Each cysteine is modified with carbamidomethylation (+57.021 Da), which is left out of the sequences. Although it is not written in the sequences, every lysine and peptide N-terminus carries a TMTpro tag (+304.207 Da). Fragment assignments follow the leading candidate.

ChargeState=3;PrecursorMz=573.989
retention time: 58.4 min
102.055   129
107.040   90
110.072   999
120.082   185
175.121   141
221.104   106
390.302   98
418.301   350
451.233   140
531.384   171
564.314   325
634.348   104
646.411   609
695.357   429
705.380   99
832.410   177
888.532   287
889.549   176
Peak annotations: 102.055 imm(E); 110.072 imm(H); 120.082 imm(F); 175.121 y1; 390.302 a1; 418.301 b1; 451.233 y3; 531.384 b2; 564.314 y4; 646.411 b3; 695.357 y5; 832.410 y6; 888.532 b5
Hits: {"LIDLEHMLFER": "99%"}
Formula: C72[13C]7H127N17[15N]2O21S | Calculated monoisotopic mass: 1718.9350 Da | Explained intensity: 88% | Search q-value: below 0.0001 | Protein match: E3 ubiquitin-protein ligase RNF168 (Rnf168, Q80XJ2) | Location: 428-438 | Organism: Mus musculus | Neutral mass: 1718.945 Da

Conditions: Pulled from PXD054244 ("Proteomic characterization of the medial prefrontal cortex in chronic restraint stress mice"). Organism: Mus musculus. Experimental condition: material: medial prefrontal cortex. Digestion of the proteins employed trypsin. MS/MS acquired on Orbitrap Fusion Lumos.